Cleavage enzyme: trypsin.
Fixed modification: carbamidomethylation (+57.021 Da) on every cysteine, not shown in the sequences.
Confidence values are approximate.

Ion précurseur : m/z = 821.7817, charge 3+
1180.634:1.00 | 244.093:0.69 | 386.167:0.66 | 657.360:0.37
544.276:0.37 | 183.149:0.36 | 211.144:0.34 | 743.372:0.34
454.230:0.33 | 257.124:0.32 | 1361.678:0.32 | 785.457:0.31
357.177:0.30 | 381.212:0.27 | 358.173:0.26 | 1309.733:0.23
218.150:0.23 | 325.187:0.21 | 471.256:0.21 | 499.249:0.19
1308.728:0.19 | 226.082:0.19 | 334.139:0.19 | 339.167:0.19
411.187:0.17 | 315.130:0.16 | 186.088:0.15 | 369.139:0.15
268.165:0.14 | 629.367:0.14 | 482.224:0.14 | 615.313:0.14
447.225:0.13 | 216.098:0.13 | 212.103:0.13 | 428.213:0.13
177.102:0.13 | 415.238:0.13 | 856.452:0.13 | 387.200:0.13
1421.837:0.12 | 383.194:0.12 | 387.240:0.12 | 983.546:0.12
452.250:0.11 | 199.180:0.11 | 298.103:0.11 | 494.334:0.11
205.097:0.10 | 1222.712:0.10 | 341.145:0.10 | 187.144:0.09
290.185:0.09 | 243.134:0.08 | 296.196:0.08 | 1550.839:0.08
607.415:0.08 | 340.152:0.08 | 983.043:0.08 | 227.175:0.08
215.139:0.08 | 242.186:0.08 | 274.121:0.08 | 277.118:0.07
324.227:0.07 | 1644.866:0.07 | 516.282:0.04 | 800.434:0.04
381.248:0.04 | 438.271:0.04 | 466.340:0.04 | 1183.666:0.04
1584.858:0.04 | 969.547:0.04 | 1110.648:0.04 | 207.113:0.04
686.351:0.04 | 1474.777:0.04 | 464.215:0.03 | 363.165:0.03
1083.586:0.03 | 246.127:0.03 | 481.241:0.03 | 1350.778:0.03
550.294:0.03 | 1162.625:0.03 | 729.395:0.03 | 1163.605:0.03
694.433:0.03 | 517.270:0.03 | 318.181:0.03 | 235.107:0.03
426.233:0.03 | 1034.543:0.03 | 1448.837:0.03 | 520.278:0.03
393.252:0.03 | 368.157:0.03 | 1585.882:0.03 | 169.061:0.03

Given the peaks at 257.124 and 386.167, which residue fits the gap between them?
They sit 129.043 apart, and that matches glutamate (E) (residue mass 129.043).

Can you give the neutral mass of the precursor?
Taking the proton mass 1.00728 off the m/z and then multiplying by 3 gives 2462.323 Da.

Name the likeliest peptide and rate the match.
AANELPLGFELKPNLIGAYAYAK
P(correct): 99%
Lower-ranked matches: none

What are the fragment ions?
y2 218.150
y3 381.212
y4 452.250
y5 615.313
y6 686.351
y7 743.372
y8 856.452
y9 969.547
y10 1083.586
y11 1180.634
y12 1308.728
y18²⁺ 983.043
b3 257.124
b4 386.167
b5 499.249
y11-NH3 1163.605
b4-H2O 368.157
b4-NH3 369.139
b5-H2O 481.241
b5-NH3 482.224
a4 358.173
a5 471.256
int(PLG) 268.165
int(ANE) 315.130
int(LGF) 318.181
int(LPL) 324.227
int(PNL) 325.187
int(GFE) 334.139
int(NEL-H2O) 339.167
int(NEL) 357.177
int(GAYA) 363.165
int(LPLG) 381.248
int(ANEL) 428.213
int(PNLI) 438.271
int(LGFE) 447.225
int(NELP) 454.230
int(PLGFE) 544.276
int(PLGFEL) 657.360
y18²⁺+i 983.546
y12+i 1309.733

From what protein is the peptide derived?
Phosphopentomutase (deoB, A0AB36S379, Helicobacter pylori), residues 70 to 92.